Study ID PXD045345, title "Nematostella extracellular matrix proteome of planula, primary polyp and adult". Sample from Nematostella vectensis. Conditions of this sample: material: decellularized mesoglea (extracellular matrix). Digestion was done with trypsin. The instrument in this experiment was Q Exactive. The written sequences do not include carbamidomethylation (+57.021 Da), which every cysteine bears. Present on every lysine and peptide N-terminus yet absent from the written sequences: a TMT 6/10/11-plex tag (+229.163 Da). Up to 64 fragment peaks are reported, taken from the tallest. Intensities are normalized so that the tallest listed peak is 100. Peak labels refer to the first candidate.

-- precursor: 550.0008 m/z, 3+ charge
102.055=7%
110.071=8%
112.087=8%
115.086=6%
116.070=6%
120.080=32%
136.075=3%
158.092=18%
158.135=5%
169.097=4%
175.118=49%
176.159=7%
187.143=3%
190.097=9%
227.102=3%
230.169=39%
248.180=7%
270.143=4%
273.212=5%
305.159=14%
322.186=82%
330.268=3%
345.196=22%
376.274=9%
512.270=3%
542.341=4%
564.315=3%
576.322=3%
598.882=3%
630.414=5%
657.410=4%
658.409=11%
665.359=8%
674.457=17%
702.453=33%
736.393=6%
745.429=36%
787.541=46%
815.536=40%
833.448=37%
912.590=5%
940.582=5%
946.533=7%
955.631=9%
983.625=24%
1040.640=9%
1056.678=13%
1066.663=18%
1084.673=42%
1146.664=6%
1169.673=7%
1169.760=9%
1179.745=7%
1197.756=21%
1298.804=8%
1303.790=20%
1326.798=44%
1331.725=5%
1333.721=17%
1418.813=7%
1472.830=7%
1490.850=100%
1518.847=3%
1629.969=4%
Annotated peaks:
mz,ion
175.118,y1+
322.186,y2+
564.315,y4+
665.359,y5+
736.393,y6+
833.448,y7+
946.533,y8+
1303.790,y9+
345.196,b1+
702.453,b2+
815.536,b3+
912.590,b4+
983.625,b5+
1084.673,b6+
1197.756,b7+
1326.798,b8+
158.092,y1-NH3+
305.159,y2-NH3+
1066.663,b6-H2O+
1179.745,b7-H2O+
674.457,a2+
787.541,a3+
955.631,a5+
1056.678,a6+
1169.760,a7+
1298.804,a8+
169.097,internal PA
270.143,internal PAT
512.270,internal PATLE
102.055,imm. E
112.087,imm. R-NH3
120.080,imm. F
230.169,tag ion
Sequences that fit:
* DKLPATLEFR	0.99
Modified residues: only the fixed ones
Calculated monoisotopic mass: 1646.9761 Da
Share of listed intensity explained: 69%
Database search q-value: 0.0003
Organism: Nematostella vectensis
Order not shown by the fragments: none